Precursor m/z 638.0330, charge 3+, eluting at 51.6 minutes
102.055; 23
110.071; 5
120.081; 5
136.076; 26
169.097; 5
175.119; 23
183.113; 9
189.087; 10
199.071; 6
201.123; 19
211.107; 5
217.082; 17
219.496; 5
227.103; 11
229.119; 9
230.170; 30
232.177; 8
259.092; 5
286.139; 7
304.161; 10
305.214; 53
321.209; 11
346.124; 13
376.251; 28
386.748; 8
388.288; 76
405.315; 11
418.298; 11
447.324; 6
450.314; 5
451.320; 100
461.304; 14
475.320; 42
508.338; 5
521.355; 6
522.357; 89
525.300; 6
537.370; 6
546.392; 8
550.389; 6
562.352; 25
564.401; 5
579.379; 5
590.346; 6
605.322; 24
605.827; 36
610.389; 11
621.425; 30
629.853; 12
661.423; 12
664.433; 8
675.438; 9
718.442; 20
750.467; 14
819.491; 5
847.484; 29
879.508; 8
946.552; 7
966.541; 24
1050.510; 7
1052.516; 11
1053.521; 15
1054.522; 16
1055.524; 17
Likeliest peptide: GDLK[TMTpro]EVSEEVAK[TMTpro] (confidence 99%)
Monoisotopic mass: 1911.0810 Da
Mass error: -2.0 ppm
Order not fixed by the main ion series: G1-L3
Peak assignments: 451.320 (y1); 522.357 (y2); 621.425 (y3); 750.467 (y4); 879.508 (y5); 966.541 (y6); 286.139 (b3); 718.442 (b4); 847.484 (b5); 946.552 (b6); 819.491 (a5); 346.124 (SEE internal); 661.423 (DLK[TMTpro] internal); 675.438 (LK[TMTpro]E internal); 102.055 (imm. E); 305.214 (intact tag)

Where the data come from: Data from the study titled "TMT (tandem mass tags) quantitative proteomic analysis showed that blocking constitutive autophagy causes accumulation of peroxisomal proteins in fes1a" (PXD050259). Sample species: Arabidopsis thaliana. Experimental condition: material: seedlings; medium: MS solid medium. Proteolysis was carried out with trypsin. Fragment spectra were generated by HCD and measured on Q Exactive HF.